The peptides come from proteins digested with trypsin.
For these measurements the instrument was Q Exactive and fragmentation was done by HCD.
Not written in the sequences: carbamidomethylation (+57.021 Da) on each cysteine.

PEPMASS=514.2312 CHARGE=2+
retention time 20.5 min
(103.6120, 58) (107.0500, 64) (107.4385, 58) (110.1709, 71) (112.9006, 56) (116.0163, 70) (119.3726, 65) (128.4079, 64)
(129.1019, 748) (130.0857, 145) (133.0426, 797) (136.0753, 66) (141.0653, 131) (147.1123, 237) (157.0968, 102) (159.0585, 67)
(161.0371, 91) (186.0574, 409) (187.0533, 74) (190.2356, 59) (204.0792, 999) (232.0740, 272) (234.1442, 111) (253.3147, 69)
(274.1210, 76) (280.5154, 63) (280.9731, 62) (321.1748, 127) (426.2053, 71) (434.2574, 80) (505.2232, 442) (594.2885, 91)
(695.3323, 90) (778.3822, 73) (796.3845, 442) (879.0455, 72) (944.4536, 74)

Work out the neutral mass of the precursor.
The value is 1026.448 Da, the product of (m/z − 1.00728) and 2.

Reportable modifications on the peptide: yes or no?
No modification to report.

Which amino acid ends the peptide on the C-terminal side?
Lysine, symbol K.

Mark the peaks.
mz,ion
147.1123,y1
234.1442,y2
321.1748,y3
434.2574,y4
594.2885,y5
695.3323,y6
796.3845,y7
232.0740,b2
129.1019,y1-H2O
130.0857,y1-NH3
133.0426,a1
204.0792,a2
505.2232,p-H2O^2
274.1210,int. CL

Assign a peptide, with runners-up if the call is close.
1) CATTCLSSK | secure